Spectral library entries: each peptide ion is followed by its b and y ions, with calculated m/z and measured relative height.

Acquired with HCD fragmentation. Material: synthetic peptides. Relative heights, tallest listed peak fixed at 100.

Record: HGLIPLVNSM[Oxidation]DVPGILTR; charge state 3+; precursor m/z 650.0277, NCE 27
175.12	2 y1
195.09	1 b2
259.66	4 b5^2+
276.17	3 y2
308.17	5 b3
316.20	1 b6^2+
328.71	26 y6^2+
365.73	3 b7^2+
378.24	1 y7^2+
389.25	8 y3
421.26	38 b4
422.76	2 b8^2+
466.27	4 b9^2+
502.33	2 y4
509.27	2 y9^2+
518.31	2 b5
552.79	3 y10^2+
559.36	5 y5
597.30	3 b11^2+
609.81	2 y11^2+
631.39	21 b6
646.84	2 b12^2+
656.41	100 y6
659.35	2 y12^2+
730.46	27 b7
755.48	8 y7
764.41	4 y14^2+
844.50	12 b8
870.50	17 y8
931.54	4 b9
1017.54	5 y9
1078.57	1 b10
1104.57	5 y10
1193.60	9 b11
1218.61	4 y11
1292.67	7 b12

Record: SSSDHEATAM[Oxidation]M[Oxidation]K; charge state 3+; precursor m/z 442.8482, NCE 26
175.07	36 b2
475.71	26 y8^2+
576.74	100 y10^2+
613.27	16 y5
620.25	77 y11^2+
684.31	16 y6

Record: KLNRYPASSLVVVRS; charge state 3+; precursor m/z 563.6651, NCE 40
106.05	8 y1
242.19	8 b2
262.15	11 y2
361.22	24 y3
422.25	9 b7^2+
460.29	91 y4
512.33	9 b4
559.36	100 y5
672.44	26 y6
724.40	28 y13^2+
759.47	33 y7
772.45	9 b6
780.95	64 y14^2+
843.48	9 b7
846.50	46 y8
917.54	18 y9
1014.59	26 y10
1177.66	11 y11

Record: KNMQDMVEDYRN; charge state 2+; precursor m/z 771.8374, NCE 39
133.06	11 y1
243.15	10 b2
289.16	5 y2
374.19	9 b3
452.23	100 y3
567.25	11 y4
696.29	12 y5
795.36	12 y6
926.40	18 y7
1041.43	18 y8
1169.49	6 y9
1300.53	9 y10

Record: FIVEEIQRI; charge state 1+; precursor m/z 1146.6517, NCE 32
261.16	43 b2
288.20	25 y2
360.23	22 b3
416.26	36 y3
489.27	32 b4
529.35	69 y4
618.31	100 b5
658.39	88 y5
731.40	25 b6
1015.56	58 b8

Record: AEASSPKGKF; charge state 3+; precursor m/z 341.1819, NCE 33
166.09	66 y1
201.09	49 b2
288.68	50 y5^2+
294.18	14 y2
332.19	27 y6^2+
351.20	45 y3
375.71	13 y7^2+
479.30	45 y4
576.35	100 y5
663.38	30 y6
750.41	30 y7
821.45	4 y8

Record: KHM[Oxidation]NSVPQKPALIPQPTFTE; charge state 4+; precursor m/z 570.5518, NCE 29
148.06	100 y1
249.11	46 y2
357.17	11 b6^2+
396.18	4 y3
562.64	5 b15^3+
594.28	16 y5
674.36	40 b12^2+
713.34	47 b6
730.91	76 b13^2+
819.39	7 y7
843.46	51 b15^2+
934.00	9 y17^2+
938.45	8 b8
1066.55	5 b9
1066.57	5 b19^2+